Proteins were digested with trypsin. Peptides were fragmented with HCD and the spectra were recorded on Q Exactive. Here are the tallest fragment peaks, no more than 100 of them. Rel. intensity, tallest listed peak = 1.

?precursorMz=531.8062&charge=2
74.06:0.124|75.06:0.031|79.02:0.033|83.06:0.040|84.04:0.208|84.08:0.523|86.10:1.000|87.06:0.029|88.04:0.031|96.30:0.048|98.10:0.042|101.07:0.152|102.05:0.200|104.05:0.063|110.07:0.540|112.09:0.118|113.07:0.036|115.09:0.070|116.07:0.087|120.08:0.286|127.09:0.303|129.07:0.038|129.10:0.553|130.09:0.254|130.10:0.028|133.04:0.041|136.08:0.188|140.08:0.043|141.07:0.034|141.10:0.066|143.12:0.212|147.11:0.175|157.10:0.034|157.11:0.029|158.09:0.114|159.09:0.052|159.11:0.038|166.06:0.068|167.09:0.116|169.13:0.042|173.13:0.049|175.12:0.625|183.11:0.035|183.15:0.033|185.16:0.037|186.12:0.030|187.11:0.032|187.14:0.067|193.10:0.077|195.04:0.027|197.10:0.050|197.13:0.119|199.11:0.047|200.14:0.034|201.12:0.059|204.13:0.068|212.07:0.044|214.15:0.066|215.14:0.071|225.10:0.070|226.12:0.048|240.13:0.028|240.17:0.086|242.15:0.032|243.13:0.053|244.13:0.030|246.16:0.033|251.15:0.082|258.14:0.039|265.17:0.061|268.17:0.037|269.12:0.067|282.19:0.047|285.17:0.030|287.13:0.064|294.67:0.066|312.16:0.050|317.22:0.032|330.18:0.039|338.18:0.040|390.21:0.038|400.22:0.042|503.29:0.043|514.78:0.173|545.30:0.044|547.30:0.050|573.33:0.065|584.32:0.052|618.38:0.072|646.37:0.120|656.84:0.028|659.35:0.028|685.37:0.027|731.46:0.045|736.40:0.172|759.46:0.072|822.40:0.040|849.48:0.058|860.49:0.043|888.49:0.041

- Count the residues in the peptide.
  8 residues in total.

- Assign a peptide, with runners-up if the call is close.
  [+57.0215]-RIYGVLER
Assignment confidence: 0.85
Not ruled out: something else - 0.15

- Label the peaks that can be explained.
  imm. E-H2O 84.04 | imm. L/I 86.10 | imm. E 102.05 | imm. R-NH3 112.09 | imm. Y 136.08 | y1-H2O+ 157.11 | y1-NH3+ 158.09 | y1+ 175.12 | y2-NH3+ 287.13 | y3-NH3+ 400.22 | b4+ 547.30 | y5+ 573.33 | a5+ 618.38 | b5+ 646.37 | a6+ 731.46 | y6+ 736.40 | b6+ 759.46 | y7+ 849.48 | a7+ 860.49 | b7+ 888.49

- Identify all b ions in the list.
  b4, b5, b6 and b7.

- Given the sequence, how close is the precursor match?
  By calculation the m/z is 531.8064, which means an error of -0.3 ppm.

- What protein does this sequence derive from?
  Small ribosomal subunit protein uS4 (rpsD, P0A7W0), residues 63 to 70.

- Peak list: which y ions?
  y1, y5, y6 and y7.